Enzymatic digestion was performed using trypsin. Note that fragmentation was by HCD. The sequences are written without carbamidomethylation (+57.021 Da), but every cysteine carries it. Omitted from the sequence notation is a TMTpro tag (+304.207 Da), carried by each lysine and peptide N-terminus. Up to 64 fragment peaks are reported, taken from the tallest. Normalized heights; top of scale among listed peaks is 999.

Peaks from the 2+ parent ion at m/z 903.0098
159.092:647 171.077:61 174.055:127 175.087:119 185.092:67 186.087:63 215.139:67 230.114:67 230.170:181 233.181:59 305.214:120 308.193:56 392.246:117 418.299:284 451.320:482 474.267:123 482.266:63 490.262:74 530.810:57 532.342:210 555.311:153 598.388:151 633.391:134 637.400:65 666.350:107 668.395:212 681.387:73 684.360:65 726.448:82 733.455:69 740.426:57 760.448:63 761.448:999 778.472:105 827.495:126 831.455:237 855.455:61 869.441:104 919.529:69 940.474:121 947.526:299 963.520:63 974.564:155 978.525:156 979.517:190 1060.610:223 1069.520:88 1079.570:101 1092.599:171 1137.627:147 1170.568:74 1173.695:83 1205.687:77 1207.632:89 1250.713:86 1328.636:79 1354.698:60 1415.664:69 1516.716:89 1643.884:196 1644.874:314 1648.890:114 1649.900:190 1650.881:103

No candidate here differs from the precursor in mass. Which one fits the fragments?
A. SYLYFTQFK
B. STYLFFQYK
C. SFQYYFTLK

The answer is A.

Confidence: 0.99
Annotation:
ion	m/z
y1	451.320
y2	598.388
y3	726.448
y4	827.495
y5	974.564
y6	1137.627
y7	1250.713
b1	392.246
b2	555.311
b3	668.395
b4	831.455
b5	978.525
b6	1079.570
b7	1207.632
b8	1354.698
tag ion	305.214